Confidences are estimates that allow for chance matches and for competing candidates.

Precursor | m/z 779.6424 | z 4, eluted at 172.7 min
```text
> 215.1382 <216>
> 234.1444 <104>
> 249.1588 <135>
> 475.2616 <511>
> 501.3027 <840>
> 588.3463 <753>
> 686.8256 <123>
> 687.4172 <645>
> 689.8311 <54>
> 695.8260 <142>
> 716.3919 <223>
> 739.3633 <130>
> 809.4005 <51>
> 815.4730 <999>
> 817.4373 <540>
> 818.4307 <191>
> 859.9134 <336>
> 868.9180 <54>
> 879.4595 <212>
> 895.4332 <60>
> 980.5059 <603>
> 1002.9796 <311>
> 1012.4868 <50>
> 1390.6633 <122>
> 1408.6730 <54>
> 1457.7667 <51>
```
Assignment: YIWEVAHHDLNVSATAQSLYTSQPGISK - highly likely
Molecular formula: C140H211N37O44; Calculated monoisotopic mass: 3114.5411 Da; Share of listed intensity explained: 46%; Cleavages seen: 8 of 27; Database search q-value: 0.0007; Protein match: Transcriptional dual regulator / CysB-O-acetyl-L-serine (cysB, Q88KG3); Neutral mass: 3114.540 Da
What each peak is:
* 501.30 = y5+
* 980.51 = y9+
* 817.44 = y8+
* 859.91 = b15-H2O++
* 1002.98 = b18-H2O++
* 716.39 = y7+
* 249.16 = a2+
* 739.36 = b12++
* 234.14 = y2+
* 895.43 = b16-H2O++
* 868.92 = b15++
* 689.83 = b11++
* 809.40 = b14-H2O++
Looks chimeric with: TLIEDGHIPDDTTIQVLTQAR, charge 3, m/z 779.41; its peaks: b2+ 215.14, y4+ 475.26, y5+ 588.35, y6+ 687.42, y7+ 815.47, b8+ 879.46

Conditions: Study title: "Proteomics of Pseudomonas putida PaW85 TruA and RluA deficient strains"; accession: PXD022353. Sampled organism(s): Pseudomonas putida KT2440. Conditions of this sample: strain: PaW85 (KT2440 isogenic); material: whole cells; genotype: wild type; medium: M9 glucose + casamino acids; time: mid-log phase. Protein digestion was performed with trypsin. Run on LTQ Orbitrap XL.